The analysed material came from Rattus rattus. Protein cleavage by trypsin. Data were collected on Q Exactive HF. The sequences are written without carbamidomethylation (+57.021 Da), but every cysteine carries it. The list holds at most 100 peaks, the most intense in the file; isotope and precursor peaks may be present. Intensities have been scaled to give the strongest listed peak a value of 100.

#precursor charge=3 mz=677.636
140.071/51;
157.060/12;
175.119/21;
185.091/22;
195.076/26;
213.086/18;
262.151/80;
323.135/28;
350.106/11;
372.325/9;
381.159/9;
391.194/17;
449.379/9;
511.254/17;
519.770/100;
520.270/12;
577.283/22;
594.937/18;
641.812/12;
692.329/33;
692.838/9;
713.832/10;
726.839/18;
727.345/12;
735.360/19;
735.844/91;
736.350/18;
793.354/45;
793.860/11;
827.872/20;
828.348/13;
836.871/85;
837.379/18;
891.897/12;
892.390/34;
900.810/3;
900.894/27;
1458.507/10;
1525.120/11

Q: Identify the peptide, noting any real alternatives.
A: ETQSDSTEDFRSKEESR 99%

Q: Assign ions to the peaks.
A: 519.77 y8²⁺, 735.84 y12²⁺, 836.87 y14²⁺, 262.15 y2, 793.35 y13²⁺, 892.39 y15-NH3²⁺, 692.33 y11²⁺, 900.89 y15²⁺, 577.28 y9²⁺, 175.12 y1, 827.87 y14-H2O²⁺, 735.36 y6, 213.09 b2-H2O, 736.35 y12²⁺ 13C, 726.84 y12-H2O²⁺, 837.38 y14²⁺ 13C, 511.25 y8-NH3²⁺, 391.19 y3, 891.90 y15-H2O²⁺, 520.27 y8²⁺ 13C, 727.35 y12-H2O²⁺ 13C, 641.81 y10²⁺, 793.86 y13²⁺ 13C